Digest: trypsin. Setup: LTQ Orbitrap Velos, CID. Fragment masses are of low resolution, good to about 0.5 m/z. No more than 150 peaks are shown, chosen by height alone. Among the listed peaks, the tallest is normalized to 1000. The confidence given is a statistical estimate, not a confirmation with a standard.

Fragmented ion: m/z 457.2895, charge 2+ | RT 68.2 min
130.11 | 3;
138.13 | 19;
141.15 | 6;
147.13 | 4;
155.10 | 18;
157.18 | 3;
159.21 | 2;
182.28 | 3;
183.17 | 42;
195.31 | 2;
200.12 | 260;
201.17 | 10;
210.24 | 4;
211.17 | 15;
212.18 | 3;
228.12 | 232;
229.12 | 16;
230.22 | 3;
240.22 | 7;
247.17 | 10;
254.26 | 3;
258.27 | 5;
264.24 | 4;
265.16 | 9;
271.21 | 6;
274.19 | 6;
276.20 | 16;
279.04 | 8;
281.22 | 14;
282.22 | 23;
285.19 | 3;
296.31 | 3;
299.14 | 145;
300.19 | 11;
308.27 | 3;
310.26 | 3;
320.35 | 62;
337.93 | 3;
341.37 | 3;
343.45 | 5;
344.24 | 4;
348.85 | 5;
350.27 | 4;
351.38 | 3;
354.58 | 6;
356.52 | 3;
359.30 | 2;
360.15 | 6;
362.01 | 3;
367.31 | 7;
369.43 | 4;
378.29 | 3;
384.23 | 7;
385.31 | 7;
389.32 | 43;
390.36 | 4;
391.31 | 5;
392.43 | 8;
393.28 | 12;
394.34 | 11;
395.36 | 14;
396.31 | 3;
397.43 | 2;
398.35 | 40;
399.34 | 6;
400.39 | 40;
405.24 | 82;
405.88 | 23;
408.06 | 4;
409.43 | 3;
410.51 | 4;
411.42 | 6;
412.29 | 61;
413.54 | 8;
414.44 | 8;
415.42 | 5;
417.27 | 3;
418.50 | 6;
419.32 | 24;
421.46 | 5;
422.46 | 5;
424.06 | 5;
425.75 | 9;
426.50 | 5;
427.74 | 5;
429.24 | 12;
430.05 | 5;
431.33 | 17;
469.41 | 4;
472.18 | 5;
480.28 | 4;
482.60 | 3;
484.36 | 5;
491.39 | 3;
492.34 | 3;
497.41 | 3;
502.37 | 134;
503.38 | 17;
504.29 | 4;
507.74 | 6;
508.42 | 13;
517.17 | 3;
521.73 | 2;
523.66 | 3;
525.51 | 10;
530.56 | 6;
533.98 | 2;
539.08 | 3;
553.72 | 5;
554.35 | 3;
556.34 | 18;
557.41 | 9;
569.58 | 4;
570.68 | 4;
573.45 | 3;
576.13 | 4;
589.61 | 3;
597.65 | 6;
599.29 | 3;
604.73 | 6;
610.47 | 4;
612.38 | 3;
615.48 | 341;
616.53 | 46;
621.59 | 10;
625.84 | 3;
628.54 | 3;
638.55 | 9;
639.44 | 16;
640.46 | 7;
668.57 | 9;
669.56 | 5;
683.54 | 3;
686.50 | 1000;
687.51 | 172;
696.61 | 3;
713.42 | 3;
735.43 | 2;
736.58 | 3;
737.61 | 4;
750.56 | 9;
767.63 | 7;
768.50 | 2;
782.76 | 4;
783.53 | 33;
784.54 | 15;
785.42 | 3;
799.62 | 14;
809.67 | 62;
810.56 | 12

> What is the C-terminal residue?
Lysine (K).

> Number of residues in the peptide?
Number of residues: 8.

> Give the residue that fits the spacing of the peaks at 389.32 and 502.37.
With a residue mass of 113.08, leucine or isoleucine (L/I) matches the gap of 113.05.

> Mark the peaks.
y3 +LEK 389.32; y4 +I 502.37; y5 +I 615.48; y6 +A 686.50; y7++ +L 400.39; b2 +NL 228.12; b3 +A 299.14; b4 +I 412.29; b3-NH3 282.22; a2 200.12; y3 13C 390.36; y4 13C 503.38; y5 13C 616.53; y6 13C 687.51

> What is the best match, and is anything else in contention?
NLAIILEK, probability 0.99

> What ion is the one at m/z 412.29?
It is b4 at m/z 412.29: the first 4 residues (NLAI), charge 1+.